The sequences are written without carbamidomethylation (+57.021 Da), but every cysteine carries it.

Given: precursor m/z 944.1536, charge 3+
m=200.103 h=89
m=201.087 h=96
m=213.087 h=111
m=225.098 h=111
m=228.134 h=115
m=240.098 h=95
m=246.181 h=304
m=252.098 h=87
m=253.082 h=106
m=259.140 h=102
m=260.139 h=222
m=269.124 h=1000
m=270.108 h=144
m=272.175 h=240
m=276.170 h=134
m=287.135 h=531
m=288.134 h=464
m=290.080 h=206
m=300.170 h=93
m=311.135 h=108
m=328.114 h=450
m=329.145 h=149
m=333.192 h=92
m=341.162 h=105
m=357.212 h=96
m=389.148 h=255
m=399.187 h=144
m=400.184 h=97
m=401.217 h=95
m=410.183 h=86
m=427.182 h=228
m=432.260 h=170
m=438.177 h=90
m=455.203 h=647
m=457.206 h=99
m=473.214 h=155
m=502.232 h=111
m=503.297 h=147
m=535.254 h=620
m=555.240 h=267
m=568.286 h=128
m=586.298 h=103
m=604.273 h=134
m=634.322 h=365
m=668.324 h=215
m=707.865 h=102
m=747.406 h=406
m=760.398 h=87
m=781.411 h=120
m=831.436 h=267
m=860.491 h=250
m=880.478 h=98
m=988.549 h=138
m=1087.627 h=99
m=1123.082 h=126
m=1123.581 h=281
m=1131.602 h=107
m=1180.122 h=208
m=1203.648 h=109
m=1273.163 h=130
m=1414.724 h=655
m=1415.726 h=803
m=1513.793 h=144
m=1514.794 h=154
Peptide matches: {"NATWIAEQAGFKVPDDVQILVCEVK": "99%"}
Modified residues: only the fixed ones
Monoisotopic mass: 2829.4371 Da
Bonds covered: 11 of 24
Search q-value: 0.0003
Residues whose order the peaks leave open: N1-T3, A6-V13, P14-D16, C22-E23, V24-K25
Peak identities: y2 246.18; y4 535.25; y5 634.32; y6 747.41; y7 860.49; y8 988.55; y9 1087.63; y12 1414.72; y12^2+ 707.87; y20^2+ 1123.08; b3 287.14; b4 473.21; b5 586.30; y3-H2O 357.21; b3-H2O 269.12; b3-NH3 270.11; b4-H2O 455.20; b5-H2O 568.29; a3 259.14; prec^2+ 1415.73; QA internal 200.10; AE internal 201.09; PD internal 213.09; VQ internal 228.13; TW-CO internal 260.14; WI-CO internal 272.18; FK internal 276.17; TW internal 288.13; CE internal 290.08; WI internal 300.17; AEQ-H2O internal 311.14; PDD internal 328.11; AEQ internal 329.15; GFK internal 333.19; VCE internal 389.15; AEQA internal 400.18; TWI internal 401.22; VPDD internal 427.18; GFKV internal 432.26; LVCE internal 502.23; PDDVQ internal 555.24; PDDVQI internal 668.32; y20^2+ isotope 1123.58

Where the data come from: The sample was digested using trypsin. Data were collected with HCD fragmentation on Q Exactive.